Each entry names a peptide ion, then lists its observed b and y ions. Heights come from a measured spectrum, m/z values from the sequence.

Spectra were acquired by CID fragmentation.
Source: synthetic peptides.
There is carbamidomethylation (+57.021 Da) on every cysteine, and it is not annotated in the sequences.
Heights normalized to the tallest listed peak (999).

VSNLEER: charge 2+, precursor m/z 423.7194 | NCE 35
175.1190; 30 <y1>
187.1077; 100 <b2>
301.1506; 40 <b3>
304.1616; 70 <y2>
330.6692; 70 <y5++>
374.1852; 50 <y6++>
414.2347; 999 <b4>
433.2041; 170 <y3>
543.2773; 10 <b5>
546.2882; 80 <y4>
660.3311; 330 <y5>
672.3199; 10 <b6>
747.3632; 100 <y6>

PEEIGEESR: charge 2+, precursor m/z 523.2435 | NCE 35
175.1190; 50 <y1>
227.1026; 370 <b2>
262.1510; 240 <y2>
345.6745; 10 <y6++>
356.1452; 470 <b3>
391.1936; 110 <y3>
469.2293; 340 <b4>
474.7171; 20 <y8++>
577.2576; 999 <y5>
655.2933; 50 <b6>
690.3417; 500 <y6>
784.3359; 100 <b7>
819.3843; 919 <y7>
871.3680; 30 <b8>
948.4269; 180 <y8>

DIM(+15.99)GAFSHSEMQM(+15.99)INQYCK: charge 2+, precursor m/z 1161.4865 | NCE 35
470.2068; 599 <y3>
651.2807; 400 <b6>
675.7763; 400 <b12++>
712.3083; 999 <y5>
738.3127; 400 <b7>
805.8360; 200 <b14++>
825.3923; 400 <y6>
836.3499; 200 <y13++>
875.3716; 599 <b8>
962.4036; 599 <b9>
972.4277; 400 <y7>
973.9133; 400 <y16++>
1008.4185; 400 <b17++>
1047.4310; 999 <y17++>
1088.4337; 799 <b18++>
1091.4463; 599 <b10>
1100.4863; 599 <y8>
1103.9730; 799 <y18++>
1222.4867; 599 <b11>
1231.5269; 799 <y9>
1350.5453; 400 <b12>
1360.5695; 799 <y10>
1447.6014; 999 <y11>
1497.5807; 599 <b13>
1584.6604; 200 <y12>
1610.6648; 599 <b14>
1671.6924; 999 <y13>
1724.7076; 400 <b15>
1818.7607; 599 <y14>
1852.7662; 200 <b16>

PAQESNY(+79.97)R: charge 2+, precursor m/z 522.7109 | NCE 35
169.0972; 10 <b2>
175.1190; 50 <y1>
297.1557; 60 <b3>
310.1154; 30 <y4++>
418.1486; 60 <y2>
426.1983; 90 <b4>
438.6660; 50 <y6++>
474.1846; 150 <y7++>
513.2303; 999 <b5>
532.1915; 40 <y3>
619.2236; 180 <y4>
627.2733; 30 <b6>
748.2662; 90 <y5>
870.3029; 10 <b7>
876.3248; 40 <y6>
947.3619; 60 <y7>

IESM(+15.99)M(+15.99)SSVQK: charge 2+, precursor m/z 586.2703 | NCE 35
243.1339; 270 <b2>
275.1714; 90 <y2>
330.1660; 30 <b3>
374.2398; 60 <y3>
421.6910; 30 <y7++>
461.2718; 80 <y4>
465.2070; 619 <y8++>
477.2014; 20 <b4>
529.7283; 90 <y9++>
548.3038; 140 <y5>
624.2368; 50 <b5>
695.3392; 150 <y6>
711.2688; 20 <b6>
798.3008; 10 <b7>
842.3746; 60 <y7>
897.3693; 70 <b8>
929.4067; 999 <y8>
1025.4279; 180 <b9>
1058.4492; 70 <y9>

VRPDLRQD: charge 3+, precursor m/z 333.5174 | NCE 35
134.0448; 129 <y1>
234.6319; 129 <b4++>
256.1768; 516 <b2>
262.1034; 129 <y2>
266.1479; 97 <y4++>
291.1739; 290 <b5++>
369.2245; 580 <b6++>
372.1878; 999 <y6++>
418.2045; 451 <y3>
433.2538; 644 <b7++>
450.2383; 193 <y7++>
468.2565; 226 <b4>
531.2885; 64 <y4>

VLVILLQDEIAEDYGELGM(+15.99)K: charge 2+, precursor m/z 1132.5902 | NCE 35
351.1697; 150 <y3>
425.3122; 90 <b4>
464.2537; 290 <y4>
538.3963; 220 <b5>
593.2963; 90 <y5>
621.2896; 10 <y11++>
650.3178; 470 <y6>
651.4803; 390 <b6>
779.5389; 140 <b7>
807.3536; 10 <y14++>
813.3811; 460 <y7>
894.5659; 170 <b8>
920.4377; 30 <y16++>
928.4081; 929 <y8>
976.9797; 20 <y17++>
1023.6085; 559 <b9>
1026.5139; 50 <y18++>
1057.4507; 999 <y9>
1083.0559; 10 <y19++>
1136.6925; 130 <b10>
1207.7296; 460 <b11>
1241.5718; 340 <y11>
1336.7722; 320 <b12>
1370.6144; 200 <y12>
1451.7992; 230 <b13>
1485.6414; 360 <y13>
1613.7000; 200 <y14>
1614.8625; 410 <b14>
1671.8840; 70 <b15>
1726.7841; 150 <y15>
1800.9265; 140 <b16>
1839.8680; 50 <y16>
1914.0106; 130 <b17>
1971.0321; 20 <b18>

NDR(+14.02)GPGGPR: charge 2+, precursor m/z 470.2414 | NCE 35
175.1190; 20 <y1>
230.0771; 20 <b2>
272.1717; 20 <y2>
329.1932; 20 <y3>
334.6592; 10 <b7++>
355.7065; 999 <y7++>
383.1855; 30 <b8++>
386.2146; 30 <y4>
400.1939; 40 <b3>
413.2199; 40 <y8++>
457.2154; 20 <b4>
483.2674; 80 <y5>
540.2889; 200 <y6>
554.2681; 70 <b5>
611.2896; 40 <b6>
668.3110; 80 <b7>
765.3638; 20 <b8>

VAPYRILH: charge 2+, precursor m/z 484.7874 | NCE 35
156.0768; 70 <y1>
171.1128; 20 <b2>
399.7347; 999 <y6++>
435.2532; 80 <y7++>
798.4621; 110 <y6>
813.4981; 100 <b7>

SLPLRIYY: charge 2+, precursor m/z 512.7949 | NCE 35
182.0812; 100 <y1>
201.1234; 60 <b2>
284.1843; 10 <b5++>
345.1445; 20 <y2>
412.7369; 999 <y6++>
422.2580; 170 <b7++>
614.3297; 10 <y4>
680.4454; 30 <b6>
824.4665; 190 <y6>
843.5087; 140 <b7>

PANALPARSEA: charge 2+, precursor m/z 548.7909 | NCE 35
169.0972; 30 <b2>
283.1401; 110 <b3>
354.1772; 160 <b4>
396.2298; 20 <b8++>
407.7245; 10 <y8++>
439.7458; 120 <b9++>
462.2307; 30 <y4>
464.7460; 20 <y9++>
467.2613; 370 <b5>
500.2645; 40 <y10++>
504.2671; 200 <b10++>
533.2678; 50 <y5>
630.3206; 999 <y6>
635.3511; 20 <b7>
743.4046; 230 <y7>
791.4523; 20 <b8>
814.4418; 60 <y8>
878.4843; 20 <b9>
928.4847; 120 <y9>
999.5218; 20 <y10>